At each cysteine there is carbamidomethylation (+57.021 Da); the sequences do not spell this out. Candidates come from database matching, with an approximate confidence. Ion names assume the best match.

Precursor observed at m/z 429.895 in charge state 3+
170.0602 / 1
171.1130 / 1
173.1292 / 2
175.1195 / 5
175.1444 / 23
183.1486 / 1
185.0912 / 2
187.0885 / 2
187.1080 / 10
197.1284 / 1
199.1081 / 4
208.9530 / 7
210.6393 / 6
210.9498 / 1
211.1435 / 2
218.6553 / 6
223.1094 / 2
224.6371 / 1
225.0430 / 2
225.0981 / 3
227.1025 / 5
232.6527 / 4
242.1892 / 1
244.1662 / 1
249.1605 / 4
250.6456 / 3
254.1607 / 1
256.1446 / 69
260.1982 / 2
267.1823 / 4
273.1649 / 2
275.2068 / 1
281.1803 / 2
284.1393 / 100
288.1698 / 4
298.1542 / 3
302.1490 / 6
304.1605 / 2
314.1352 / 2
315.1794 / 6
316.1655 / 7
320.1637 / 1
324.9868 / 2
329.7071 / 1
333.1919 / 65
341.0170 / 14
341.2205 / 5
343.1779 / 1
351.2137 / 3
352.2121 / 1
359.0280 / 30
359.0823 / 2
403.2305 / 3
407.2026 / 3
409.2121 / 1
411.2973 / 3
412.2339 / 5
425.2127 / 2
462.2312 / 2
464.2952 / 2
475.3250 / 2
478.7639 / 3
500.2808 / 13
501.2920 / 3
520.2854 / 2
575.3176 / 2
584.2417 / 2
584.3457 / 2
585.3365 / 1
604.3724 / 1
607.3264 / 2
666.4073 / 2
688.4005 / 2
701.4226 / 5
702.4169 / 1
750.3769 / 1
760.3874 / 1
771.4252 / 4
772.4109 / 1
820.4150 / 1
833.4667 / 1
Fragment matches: 500.2808 is y4, 175.1195 is y1, 407.2026 is b4-H2O, 250.6456 is y4^2, 403.2305 is y3, 225.0981 is b2, 425.2127 is b4, 607.3264 is b6-H2O, 304.1605 is y2, 520.2854 is b5-H2O, 750.3769 is y6
Proposed sequence: HSLSISYPVER 90%
PTMs: none
Elemental formula: C57H90N16O18
Calculated mass: 1286.6619 Da
Protein match: Actin-related protein T3 (ACTRT3, M3Z068)

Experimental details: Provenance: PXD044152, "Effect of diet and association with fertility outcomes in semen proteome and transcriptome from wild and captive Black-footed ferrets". Material from Mustela nigripes was analysed. Conditions of this sample: material: semen (pooled by diet group); method: C18 nanoLC 60 min, Orbitrap Exploris 480, data-dependent acquisition. Enzyme used for proteolysis: trypsin.